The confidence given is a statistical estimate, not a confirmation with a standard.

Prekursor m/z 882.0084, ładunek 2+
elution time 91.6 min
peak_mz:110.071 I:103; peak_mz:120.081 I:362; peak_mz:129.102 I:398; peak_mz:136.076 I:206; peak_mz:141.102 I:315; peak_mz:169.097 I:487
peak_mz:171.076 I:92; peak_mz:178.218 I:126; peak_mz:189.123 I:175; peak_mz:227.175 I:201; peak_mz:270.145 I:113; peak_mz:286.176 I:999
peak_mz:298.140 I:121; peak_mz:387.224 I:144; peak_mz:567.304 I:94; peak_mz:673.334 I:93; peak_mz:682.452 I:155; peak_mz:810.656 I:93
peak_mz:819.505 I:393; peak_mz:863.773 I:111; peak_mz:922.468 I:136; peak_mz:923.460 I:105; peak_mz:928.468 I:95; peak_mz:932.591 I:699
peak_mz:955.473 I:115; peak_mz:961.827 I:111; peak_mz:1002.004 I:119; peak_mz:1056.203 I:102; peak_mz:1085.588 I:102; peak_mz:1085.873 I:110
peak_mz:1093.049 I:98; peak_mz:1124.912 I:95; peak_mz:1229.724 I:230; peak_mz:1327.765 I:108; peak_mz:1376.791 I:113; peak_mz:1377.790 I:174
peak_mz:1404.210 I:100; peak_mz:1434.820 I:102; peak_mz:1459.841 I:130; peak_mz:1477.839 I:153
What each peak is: 189.123 y(2), 286.176 y(3), 387.224 y(4), 227.175 b(2), 682.452 b(7), 819.505 b(8), 932.591 b(9), 1229.724 b(12), 1376.791 b(13), 1477.839 b(14), 1459.841 b(14)-H2O, 141.102 internal PA-CO, 169.097 internal PA, 270.145 internal TPA, 298.140 internal PAE, 110.071 imm(H), 120.081 imm(F), 1377.790 b(13) M+1
Peptide: LLVTLAAHLPAEFTPAV 99%
Mods: none
Chemical formula: C84H135N19O22
Calculated monoisotopic mass: 1762.0029 Da
Explained intensity: 65%
Species: Homo sapiens
Observed mass: 1762.002 Da

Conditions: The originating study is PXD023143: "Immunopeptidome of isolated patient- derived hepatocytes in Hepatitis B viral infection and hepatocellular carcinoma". The biological material was derived from Homo sapiens. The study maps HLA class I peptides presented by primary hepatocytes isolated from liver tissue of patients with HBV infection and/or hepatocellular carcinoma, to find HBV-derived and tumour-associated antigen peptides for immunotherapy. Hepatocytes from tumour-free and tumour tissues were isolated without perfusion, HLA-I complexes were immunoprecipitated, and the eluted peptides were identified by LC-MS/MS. Sample details: extract: HLA-I bound peptides (immunoprecipitation). The peptides under study were measured in the absence of a protease digestion step. Instrument: Orbitrap Fusion Lumos; fragmentation: HCD.